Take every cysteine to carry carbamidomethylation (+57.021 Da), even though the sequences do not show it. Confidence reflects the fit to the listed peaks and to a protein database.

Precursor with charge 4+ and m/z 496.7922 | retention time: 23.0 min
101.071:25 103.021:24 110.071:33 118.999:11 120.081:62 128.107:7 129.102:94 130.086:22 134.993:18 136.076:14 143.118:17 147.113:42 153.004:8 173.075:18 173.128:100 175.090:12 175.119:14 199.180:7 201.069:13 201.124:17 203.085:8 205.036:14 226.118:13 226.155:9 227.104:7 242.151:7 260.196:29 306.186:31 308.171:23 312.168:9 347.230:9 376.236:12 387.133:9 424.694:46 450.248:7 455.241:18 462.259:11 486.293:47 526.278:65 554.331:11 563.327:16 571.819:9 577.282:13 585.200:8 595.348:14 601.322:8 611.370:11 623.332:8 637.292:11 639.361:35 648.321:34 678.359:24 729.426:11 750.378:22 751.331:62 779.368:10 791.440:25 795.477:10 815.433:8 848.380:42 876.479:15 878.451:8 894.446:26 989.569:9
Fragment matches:
y1 147.11
y2 260.20
y4 486.29
y5 601.32
y6 729.43
y7 876.48
y8 989.57
y10++ 595.35
b2 201.12
b5 554.33
b7 795.48
y1-H2O 129.10
y1-NH3 130.09
a2 173.13
immonium Q 101.07
immonium F 120.08
Candidates:
* SIKPQLQSLLFKDPELK 99%
Modifications: none
Monoisotopic mass: 1983.1405 Da
Error: -0.4 ppm
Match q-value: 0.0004
Protein's organism: Saccharomyces cerevisiae
Residues whose order the peaks leave open: S1-I2, K3-Q5, L6-Q7, S8-L9, P14-E15

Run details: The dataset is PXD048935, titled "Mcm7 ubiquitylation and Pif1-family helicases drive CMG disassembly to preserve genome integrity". Origin (species): Saccharomyces cerevisiae. The study asks which proteins partner with the F-box protein Dia2 of the SCF-Dia2 ubiquitin ligase in budding yeast, and which partners depend on the Dia2 TPR domain. Protein A-tagged Dia2 or Dia2∆TPR was immunoprecipitated from S-phase cell extracts. Controls were TAP tag alone and TAP-tagged Sld5 of the CMG helicase. Experimental condition: strain: W303 background; material: cell extract immunoprecipitate; time: mid S-phase; extract: IgG immunoprecipitation, gel lane cut into 40 slices. The proteins were cleaved with trypsin. MS/MS acquired on Orbitrap Exploris 480.